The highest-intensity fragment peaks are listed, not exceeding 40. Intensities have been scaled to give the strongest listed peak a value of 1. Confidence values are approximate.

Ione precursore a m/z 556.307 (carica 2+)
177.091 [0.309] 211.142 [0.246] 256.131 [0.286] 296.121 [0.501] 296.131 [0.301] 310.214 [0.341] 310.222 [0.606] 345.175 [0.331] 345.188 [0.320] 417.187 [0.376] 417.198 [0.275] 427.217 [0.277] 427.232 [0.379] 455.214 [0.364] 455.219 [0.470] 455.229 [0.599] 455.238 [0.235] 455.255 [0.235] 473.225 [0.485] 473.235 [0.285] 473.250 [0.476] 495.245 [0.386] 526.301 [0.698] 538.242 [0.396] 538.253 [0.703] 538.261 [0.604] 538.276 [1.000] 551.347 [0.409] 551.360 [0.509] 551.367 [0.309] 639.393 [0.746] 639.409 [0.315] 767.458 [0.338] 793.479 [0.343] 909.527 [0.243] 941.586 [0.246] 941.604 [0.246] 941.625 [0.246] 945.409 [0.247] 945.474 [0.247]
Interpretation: DTPIVIQPASA
Confidence in the match: 99%
Modifications: none
Monoisotopic mass: 1110.5921 Da
Share of listed intensity explained: 33%
Protein: DnaJ homolog subfamily C member 5 (DNAJC5, Q9H3Z4)
Protein's organism: Homo sapiens
Labelled peaks:
177.09 → y2
256.13 → PAS internal
296.12 → b3-18
310.22 → PIV internal
345.18 → y4
427.22 → b4
455.23 → y5-18
473.24 → y5
526.30 → b5
551.37 → PIVIQ internal
639.39 → b6
767.46 → b7

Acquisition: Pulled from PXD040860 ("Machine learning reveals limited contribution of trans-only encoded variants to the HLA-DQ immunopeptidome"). Sample organism: Homo sapiens. Sample details: run type: fraction series; strain: IHW09075; material: HLA-homozygous B lymphoblastoid cells; medium: RPMI with 15% fetal bovine serum and sodium pyruvate; extract: HLA-DQ-bound peptides (SPVL3 antibody affinity eluate); fraction: RP-HPLC fraction 19. Peptides analyzed as is, no protease digest. Source instrument: TripleTOF 5600.